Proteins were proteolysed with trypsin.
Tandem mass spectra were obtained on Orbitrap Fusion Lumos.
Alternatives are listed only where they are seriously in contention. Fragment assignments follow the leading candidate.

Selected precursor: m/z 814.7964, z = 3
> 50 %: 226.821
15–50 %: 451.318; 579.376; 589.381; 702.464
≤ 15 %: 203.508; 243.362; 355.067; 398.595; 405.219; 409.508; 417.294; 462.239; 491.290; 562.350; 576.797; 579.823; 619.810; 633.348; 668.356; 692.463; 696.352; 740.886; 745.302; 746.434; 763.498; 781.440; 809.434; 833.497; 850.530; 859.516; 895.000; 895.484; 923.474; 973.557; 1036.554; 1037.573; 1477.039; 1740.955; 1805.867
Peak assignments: 451.318 [y1], 579.376 [y2], 850.530 [y5], 692.463 [y3], 923.474 [b5], 763.498 [y4], 809.434 [b4], 696.352 [b3], 1036.554 [b6], 895.484 [a5], 562.350 [y2-NH3], 781.440 [a4], 668.356 [a3], 833.497 [y5-NH3]
Peptide candidates: {"[TMTpro]-FS[Formyl]ELNLDSQLLSAIQK[TMTpro]": "probable, 85%"}
Modified residues: a TMTpro tag on the N-terminus, formylation on S2 and a TMTpro tag on K16; Precursor mass error: +0.4 ppm; Matched intensity: 31%; Organism: Bdellovibrio bacteriovorus; Measured neutral mass: 2441.367 Da; Order not fixed by the main ion series: F1-E3, D7-L11